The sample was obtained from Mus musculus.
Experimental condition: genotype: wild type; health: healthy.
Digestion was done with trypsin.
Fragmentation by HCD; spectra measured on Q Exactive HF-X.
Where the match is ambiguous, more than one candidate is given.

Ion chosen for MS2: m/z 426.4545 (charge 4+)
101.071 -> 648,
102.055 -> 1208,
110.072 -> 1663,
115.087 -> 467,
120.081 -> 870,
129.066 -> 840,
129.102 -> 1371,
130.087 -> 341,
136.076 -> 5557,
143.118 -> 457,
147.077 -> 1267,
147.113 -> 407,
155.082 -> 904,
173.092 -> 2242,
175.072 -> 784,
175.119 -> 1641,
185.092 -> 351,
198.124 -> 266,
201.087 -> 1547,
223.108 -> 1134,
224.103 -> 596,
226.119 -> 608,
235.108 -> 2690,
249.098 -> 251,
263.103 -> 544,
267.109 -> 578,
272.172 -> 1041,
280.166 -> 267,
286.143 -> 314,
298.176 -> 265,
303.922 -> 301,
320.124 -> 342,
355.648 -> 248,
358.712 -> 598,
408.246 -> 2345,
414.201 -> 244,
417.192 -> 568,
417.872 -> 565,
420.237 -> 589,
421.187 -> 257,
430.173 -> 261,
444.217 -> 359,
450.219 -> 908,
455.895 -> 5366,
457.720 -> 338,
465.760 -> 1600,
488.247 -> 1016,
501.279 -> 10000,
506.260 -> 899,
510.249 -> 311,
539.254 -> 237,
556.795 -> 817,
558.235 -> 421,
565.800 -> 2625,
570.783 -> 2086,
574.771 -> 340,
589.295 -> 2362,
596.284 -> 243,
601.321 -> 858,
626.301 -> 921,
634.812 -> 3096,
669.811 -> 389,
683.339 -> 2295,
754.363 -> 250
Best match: SSYPQETRPVHMDR (almost certain)
Modifications: none
Precursor mass error: -0.2 ppm
Explained intensity: 38%
Protein: Nucleoporin Nup37 (Nup37, Q9CWU9)
Location: 240-253
Organism: Mus musculus
Residues the ladder does not order: T7-R8, P9-H11, M12-D13
Peaks accounted for: immonium Q (101.071); immonium E (102.055); immonium H (110.072); immonium Y (136.076); a2 (147.077); b2 (175.072); y1 (175.119); b3-H2O (320.124); y3 (421.187); y11^3 (455.895); y8^2 (506.260); y12^3 (510.249); y9^2 (570.783); y10-NH3^2 (626.301); y10^2 (634.812); y11^2 (683.339); y6 (754.363)